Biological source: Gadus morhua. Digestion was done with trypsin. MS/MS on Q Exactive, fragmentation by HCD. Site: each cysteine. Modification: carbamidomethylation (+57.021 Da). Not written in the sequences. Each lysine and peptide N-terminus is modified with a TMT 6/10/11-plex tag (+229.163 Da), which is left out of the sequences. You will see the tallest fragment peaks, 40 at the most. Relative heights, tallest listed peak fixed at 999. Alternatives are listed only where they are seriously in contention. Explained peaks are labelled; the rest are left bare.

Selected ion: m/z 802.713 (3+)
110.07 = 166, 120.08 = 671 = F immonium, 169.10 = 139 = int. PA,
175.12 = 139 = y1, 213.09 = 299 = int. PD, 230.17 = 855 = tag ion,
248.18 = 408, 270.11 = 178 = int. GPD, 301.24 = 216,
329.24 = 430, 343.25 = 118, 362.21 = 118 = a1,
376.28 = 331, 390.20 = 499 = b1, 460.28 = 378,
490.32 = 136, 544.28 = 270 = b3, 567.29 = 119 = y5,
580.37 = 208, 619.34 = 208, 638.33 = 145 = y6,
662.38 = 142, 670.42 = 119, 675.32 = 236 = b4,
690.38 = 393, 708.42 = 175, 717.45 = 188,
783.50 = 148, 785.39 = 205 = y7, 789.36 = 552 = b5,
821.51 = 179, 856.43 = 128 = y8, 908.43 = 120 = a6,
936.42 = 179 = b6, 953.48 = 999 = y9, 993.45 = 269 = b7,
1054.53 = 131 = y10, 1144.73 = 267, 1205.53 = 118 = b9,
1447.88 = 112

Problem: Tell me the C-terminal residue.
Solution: Arginine, written R.

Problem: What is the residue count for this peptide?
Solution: A total of 20 residues.

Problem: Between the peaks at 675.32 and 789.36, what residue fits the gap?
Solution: The peaks are 114.04 apart, matching asparagine (N) with residue mass 114.04.

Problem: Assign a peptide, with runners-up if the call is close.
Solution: CPGMNFGPDFTPAFATFSGR (confidence 0.99)

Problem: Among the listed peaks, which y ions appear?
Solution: y1, y5, y6, y7, y8, y9 and y10.